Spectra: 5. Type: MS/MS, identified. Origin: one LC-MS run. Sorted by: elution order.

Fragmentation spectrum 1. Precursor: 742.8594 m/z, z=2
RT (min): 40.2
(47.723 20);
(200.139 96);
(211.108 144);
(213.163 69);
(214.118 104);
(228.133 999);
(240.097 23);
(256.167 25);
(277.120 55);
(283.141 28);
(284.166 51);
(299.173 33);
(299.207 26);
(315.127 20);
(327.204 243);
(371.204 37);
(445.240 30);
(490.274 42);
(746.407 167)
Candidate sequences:
1. INVYFNEAYSHK [90%]
Modifications: none; Monoisotopic mass: 1483.7096 Da; Error: -3.6 ppm; Intensity explained: 77%; Backbone bonds with an ion: 4 of 11
Fragment matches: 200.139 = a2+ | 211.108 = b2-NH3+ | 214.118 = internal NV | 228.133 = b2+ | 299.207 = a3+ | 315.127 = internal NEA | 327.204 = b3+ | 371.204 = y3+ | 490.274 = b4+

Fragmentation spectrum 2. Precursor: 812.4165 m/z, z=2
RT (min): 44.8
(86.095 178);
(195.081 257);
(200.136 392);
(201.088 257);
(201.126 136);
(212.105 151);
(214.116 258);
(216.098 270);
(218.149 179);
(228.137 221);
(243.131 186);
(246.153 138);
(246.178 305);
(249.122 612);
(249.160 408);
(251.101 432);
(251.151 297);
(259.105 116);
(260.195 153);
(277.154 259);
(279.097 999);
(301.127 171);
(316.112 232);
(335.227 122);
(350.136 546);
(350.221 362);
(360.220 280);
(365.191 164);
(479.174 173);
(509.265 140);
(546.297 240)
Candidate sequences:
1. YDAELHIVHWNVK [99%]
Modifications: none; Monoisotopic mass: 1622.8205 Da; Error: -1.3 ppm; Intensity explained: 39%; Backbone bonds with an ion: 6 of 12
Fragment matches: 86.095 = L/I immonium | 246.178 = y2+ | 251.101 = a2+ | 279.097 = b2+ | 316.112 = internal DAE | 350.136 = b3+ | 360.220 = y3+ | 479.174 = b4+ | 546.297 = y4+

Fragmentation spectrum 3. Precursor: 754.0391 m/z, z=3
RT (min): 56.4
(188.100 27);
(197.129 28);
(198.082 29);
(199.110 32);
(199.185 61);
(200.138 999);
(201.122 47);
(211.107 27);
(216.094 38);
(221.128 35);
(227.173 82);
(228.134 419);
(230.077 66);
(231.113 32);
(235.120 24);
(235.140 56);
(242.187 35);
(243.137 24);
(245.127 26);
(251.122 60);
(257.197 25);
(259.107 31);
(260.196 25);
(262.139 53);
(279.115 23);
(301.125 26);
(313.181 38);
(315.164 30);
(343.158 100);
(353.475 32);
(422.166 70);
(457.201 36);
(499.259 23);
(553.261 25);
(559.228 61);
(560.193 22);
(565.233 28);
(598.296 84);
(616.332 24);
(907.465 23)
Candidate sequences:
1. NLDNIKNTFAQLSELHC(cam)DK [90%]
Modifications: carbamidomethylation on C17; Monoisotopic mass: 2259.0954 Da; Error: +0.0 ppm; Intensity explained: 67%; Backbone bonds with an ion: 6 of 18
Fragment matches: 200.138 = a2+ | 201.122 = internal LS | 211.107 = b2-NH3+ | 228.134 = b2+ | 230.077 = internal DN | 242.187 = internal IK | 262.139 = y2+ | 315.164 = a3+ | 343.158 = b3+ | 422.166 = y3+ | 457.201 = b4+ | 553.261 = b5-NH3+ | 559.228 = y4+

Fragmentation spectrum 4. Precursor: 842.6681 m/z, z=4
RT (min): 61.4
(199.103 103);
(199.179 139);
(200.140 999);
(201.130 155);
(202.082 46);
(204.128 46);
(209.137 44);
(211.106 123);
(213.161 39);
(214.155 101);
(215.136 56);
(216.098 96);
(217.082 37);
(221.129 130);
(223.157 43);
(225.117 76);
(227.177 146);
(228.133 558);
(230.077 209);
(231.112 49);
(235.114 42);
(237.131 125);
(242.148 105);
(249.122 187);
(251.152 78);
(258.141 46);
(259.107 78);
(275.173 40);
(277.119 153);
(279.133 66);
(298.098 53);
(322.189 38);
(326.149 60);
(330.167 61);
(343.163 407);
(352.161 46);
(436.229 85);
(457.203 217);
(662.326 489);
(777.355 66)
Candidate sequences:
1. NLDNIKNTFAQLSELHC(cam)DKLHVDPENFR [90%]
Modifications: carbamidomethylation on C17; Monoisotopic mass: 3366.6415 Da; Error: +0.5 ppm; Intensity explained: 75%; Backbone bonds with an ion: 7 of 27
Fragment matches: 200.140 = a2+ | 202.082 = internal DN-CO | 211.106 = b2-NH3+ | 214.155 = internal QL-CO | 216.098 = internal NT | 217.082 = internal SE | 221.129 = internal TF-CO | 223.157 = internal LH-CO | 228.133 = b2+ | 230.077 = internal DN | 231.112 = internal TF-H2O | 242.148 = internal QL | 249.122 = internal TF | 251.152 = internal LH | 298.098 = internal HC(cam) | 322.189 = y2+ | 330.167 = internal LSE | 343.163 = b3+ | 352.161 = internal HVD | 436.229 = y3+ | 457.203 = b4+ | 662.326 = y5+ | 777.355 = y6+

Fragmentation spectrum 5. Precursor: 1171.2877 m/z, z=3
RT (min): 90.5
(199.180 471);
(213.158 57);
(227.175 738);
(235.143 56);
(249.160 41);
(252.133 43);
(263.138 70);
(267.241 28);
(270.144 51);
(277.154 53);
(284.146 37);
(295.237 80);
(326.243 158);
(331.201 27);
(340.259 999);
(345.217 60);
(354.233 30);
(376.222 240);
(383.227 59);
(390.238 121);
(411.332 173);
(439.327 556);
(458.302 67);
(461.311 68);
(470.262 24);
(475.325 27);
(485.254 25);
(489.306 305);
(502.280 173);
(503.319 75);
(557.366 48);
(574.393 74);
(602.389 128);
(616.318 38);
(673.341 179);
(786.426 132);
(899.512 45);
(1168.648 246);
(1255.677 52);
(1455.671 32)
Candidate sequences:
1. LLIVYPWTQRFFSSFGNLSSPTAILGNPMVR [90%]
Modifications: none; Monoisotopic mass: 3510.8486 Da; Error: -2.1 ppm; Intensity explained: 86%; Backbone bonds with an ion: 11 of 30
Fragment matches: 199.180 = a2+ | 213.158 = internal IV | 227.175 = b2+ | 235.143 = internal VY-CO | 252.133 = internal PTA-H2O | 263.138 = internal VY | 270.144 = internal PTA | 326.243 = internal LIV | 340.259 = b3+ | 376.222 = internal IVY | 383.227 = internal PTAI | 411.332 = a4+ | 439.327 = b4+ | 485.254 = y4-NH3+ | 489.306 = internal LIVY | 502.280 = y4+ | 574.393 = a5+ | 602.389 = b5+ | 616.318 = y5+ | 673.341 = y6+ | 786.426 = y7+ | 899.512 = y8+ | 1168.648 = y11+ | 1255.677 = y12+

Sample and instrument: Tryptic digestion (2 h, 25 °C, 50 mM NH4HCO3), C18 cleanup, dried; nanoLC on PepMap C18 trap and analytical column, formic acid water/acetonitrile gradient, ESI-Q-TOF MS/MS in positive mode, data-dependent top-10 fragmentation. Conditions of this sample: extract: tryptic peptide digest. Proteins were subjected to digestion with trypsin. Instrument used: timsTOF HT.